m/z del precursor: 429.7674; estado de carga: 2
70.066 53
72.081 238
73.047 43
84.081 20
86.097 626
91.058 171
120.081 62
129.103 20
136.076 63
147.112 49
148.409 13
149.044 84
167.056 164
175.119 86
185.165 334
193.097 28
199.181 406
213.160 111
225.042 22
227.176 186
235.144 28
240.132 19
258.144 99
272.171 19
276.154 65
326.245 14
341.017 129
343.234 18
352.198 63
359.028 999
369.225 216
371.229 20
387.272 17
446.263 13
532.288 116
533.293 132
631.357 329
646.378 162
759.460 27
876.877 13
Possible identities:
1. VLLSGIEK	very high, 99%
Modifications: none | Theoretical neutral mass: 857.5222 Da | Precursor error: -2.3 ppm | Bonds covered: 6 of 7 | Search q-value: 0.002
Peaks accounted for: 72.081 is imm. V, 84.081 is imm. K-NH3, 86.097 is imm. L/I, 129.103 is y1-H2O+, 147.112 is y1+, 185.165 is a2+, 213.160 is b2+, 258.144 is y2-H2O+, 276.154 is y2+, 326.245 is b3+, 371.229 is y3-H2O+, 446.263 is y4+, 533.293 is y5+, 646.378 is y6+, 759.460 is y7+

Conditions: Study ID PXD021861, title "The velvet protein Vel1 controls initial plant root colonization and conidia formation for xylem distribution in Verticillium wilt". The sample analysed here came from Verticillium dahliae JR2. Sample conditions: strain: JR2; material: mycelium; medium: potato dextrose medium; time: 72 h growth; extract: GFP-Trap affinity pull-down. Proteolytic enzyme: trypsin. Data acquired on Q Exactive HF. The peak lists were processed by MaxQuant, which moves fragments of known charge to their 1+ m/z.